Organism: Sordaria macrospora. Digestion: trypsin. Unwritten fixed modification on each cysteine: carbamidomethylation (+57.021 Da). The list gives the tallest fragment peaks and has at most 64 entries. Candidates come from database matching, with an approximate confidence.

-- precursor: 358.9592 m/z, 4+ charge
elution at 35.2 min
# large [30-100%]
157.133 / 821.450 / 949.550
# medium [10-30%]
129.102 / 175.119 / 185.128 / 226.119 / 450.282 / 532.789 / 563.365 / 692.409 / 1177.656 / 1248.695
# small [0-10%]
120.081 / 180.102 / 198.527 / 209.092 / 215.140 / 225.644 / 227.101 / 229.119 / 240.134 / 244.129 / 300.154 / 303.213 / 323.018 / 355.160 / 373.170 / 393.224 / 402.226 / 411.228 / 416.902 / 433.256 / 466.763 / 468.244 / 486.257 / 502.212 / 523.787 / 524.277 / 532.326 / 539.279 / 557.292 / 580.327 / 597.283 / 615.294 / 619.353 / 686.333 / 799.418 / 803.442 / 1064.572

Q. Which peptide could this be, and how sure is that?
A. ALALDKEEIFKR
Reliability: 0.99

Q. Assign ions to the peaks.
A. 120.08 imm(F), 157.13 a_2, 175.12 y_1, 185.13 b_2, 225.64 y_3(2+), 229.12 int LD, 244.13 int DK, 300.15 int ALD, 303.21 y_2, 355.16 int DKE-H2O, 373.17 int DKE, 393.22 y_9(3+), 402.23 y_6-H2O(2+), 411.23 y_6(2+), 416.90 y_10(3+), 433.26 y_3-NH3, 450.28 y_3, 466.76 y_7-NH3(2+), 486.26 int LDKE, 502.21 int DKEE, 523.79 y_8-H2O(2+), 524.28 y_8-NH3(2+), 532.79 y_8(2+), 557.29 b_10-NH3(2+), 563.37 y_4, 580.33 y_9-H2O(2+), 692.41 y_5, 803.44 y_6-H2O, 821.45 y_6, 949.55 y_7, 1064.57 y_8, 1177.66 y_9, 1248.70 y_10